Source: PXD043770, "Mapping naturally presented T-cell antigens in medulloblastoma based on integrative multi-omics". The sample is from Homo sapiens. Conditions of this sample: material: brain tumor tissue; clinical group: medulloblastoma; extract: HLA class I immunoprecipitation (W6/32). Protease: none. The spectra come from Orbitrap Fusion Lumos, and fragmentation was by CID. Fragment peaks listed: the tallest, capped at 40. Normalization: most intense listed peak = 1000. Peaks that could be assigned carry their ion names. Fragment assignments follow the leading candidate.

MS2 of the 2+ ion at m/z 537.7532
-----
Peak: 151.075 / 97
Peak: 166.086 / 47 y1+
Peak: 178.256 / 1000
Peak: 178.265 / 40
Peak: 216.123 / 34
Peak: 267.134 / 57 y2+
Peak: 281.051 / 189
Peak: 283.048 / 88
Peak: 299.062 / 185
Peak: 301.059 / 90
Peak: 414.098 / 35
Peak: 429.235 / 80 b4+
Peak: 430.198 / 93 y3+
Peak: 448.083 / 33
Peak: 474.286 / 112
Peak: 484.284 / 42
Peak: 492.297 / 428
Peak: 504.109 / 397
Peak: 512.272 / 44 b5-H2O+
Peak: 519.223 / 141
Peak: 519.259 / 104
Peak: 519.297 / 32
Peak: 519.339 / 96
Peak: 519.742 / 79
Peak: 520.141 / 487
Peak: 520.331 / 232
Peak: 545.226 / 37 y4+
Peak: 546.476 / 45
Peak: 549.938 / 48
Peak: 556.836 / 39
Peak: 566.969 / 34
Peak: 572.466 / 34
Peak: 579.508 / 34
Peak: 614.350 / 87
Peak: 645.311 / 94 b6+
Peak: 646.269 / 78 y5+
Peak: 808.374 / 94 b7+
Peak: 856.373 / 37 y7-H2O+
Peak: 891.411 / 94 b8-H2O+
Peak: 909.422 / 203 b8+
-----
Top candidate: LSVETDYTF
Estimated confidence: firm, 99%
Molecular formula: C49H71N9O18
Calculated monoisotopic mass: 1073.4917 Da
Error: +0.1 ppm
Intensity explained: 18%
Bonds covered: 5 of 8
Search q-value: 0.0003
Neutral mass: 1073.492 Da
Residues whose order the peaks leave open: L1-E4